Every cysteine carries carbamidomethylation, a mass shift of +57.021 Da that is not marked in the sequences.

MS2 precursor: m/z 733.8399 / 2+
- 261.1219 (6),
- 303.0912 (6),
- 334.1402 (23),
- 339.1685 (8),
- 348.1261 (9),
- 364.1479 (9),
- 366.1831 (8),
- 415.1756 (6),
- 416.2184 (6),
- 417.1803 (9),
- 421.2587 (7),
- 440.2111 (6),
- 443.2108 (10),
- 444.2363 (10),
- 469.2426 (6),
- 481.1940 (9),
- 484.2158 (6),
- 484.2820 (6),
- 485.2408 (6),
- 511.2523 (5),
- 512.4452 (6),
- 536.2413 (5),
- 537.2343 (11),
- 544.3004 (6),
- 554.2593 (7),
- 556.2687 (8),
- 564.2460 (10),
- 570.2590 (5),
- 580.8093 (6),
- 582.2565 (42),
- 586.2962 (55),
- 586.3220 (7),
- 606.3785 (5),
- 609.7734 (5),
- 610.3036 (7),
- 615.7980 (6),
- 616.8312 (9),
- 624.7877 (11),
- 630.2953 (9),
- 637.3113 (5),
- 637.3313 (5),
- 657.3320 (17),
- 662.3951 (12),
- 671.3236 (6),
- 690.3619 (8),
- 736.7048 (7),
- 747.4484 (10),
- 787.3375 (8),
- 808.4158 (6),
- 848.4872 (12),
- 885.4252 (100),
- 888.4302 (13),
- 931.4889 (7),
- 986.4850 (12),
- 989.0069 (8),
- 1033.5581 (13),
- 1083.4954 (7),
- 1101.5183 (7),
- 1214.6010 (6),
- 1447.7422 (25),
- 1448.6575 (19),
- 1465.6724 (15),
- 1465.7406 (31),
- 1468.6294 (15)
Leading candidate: FAFDTPMAPGEQR (0.99)
Chemical formula: C65H95N17O20S
Calculated mass: 1465.6660 Da
Share of listed intensity explained: 41%
From protein: Aminopeptidase N (CCNA_03680, A0A0H3CCT8)
Position in protein: 691-703
Protein's organism: Caulobacter vibrioides
Neutral mass: 1465.665 Da
Peptide ends: one end was not made by the enzyme
Annotated peaks:
586.2962,y5
657.3320,y6
885.4252,y8
443.2108,y8++
986.4850,y9
624.7877,y11++
366.1831,b3
582.2565,b5
1083.4954,y10-H2O
564.2460,b5-H2O
554.2593,a5
334.1402,int AFD
364.1479,int FDT

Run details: The sample was sourced from Caulobacter vibrioides NA1000. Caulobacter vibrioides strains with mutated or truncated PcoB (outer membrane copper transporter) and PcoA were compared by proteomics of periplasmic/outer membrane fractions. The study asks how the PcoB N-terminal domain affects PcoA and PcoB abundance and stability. Conditions of this sample: strain: NA1000; medium: PYE. Peptides were generated by digestion with trypsin. Run on timsTOF Pro.